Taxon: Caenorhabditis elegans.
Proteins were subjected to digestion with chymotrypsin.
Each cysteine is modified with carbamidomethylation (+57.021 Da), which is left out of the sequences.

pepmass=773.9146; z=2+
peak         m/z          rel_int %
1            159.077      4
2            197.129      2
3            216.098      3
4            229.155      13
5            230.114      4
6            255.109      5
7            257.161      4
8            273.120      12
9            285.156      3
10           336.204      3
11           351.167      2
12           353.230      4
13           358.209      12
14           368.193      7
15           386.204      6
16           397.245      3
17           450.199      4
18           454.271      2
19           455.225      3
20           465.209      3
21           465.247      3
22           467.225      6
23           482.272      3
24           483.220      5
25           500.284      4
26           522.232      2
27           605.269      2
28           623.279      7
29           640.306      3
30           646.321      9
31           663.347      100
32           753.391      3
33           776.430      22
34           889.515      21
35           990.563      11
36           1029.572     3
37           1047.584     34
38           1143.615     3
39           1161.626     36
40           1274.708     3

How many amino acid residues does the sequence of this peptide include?
15 residues.

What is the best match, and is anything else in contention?
TGGGLNGTLIPVREY
Chance of being right: 0.99

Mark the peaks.
159.077	b2
197.129	int. PV
216.098	b3
255.109	b4-18
273.120	b4
285.156	int. GLN
353.230	int. PVR
358.209	a5
368.193	b5-18
386.204	b5
450.199	y3-17
467.225	y3
482.272	int. PVRE
483.220	b6-17
640.306	b8-18
646.321	y5-17
663.347	y5
753.391	b9-18
776.430	y6
889.515	y7
990.563	y8
1029.572	y9-18
1047.584	y9
1143.615	y10-18
1161.626	y10
1274.708	y11

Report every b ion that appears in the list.
b2, b3, b4 and b5.

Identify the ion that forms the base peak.
m/z 663.347, ion y5, the last 5 residues (PVREY), charge 1+.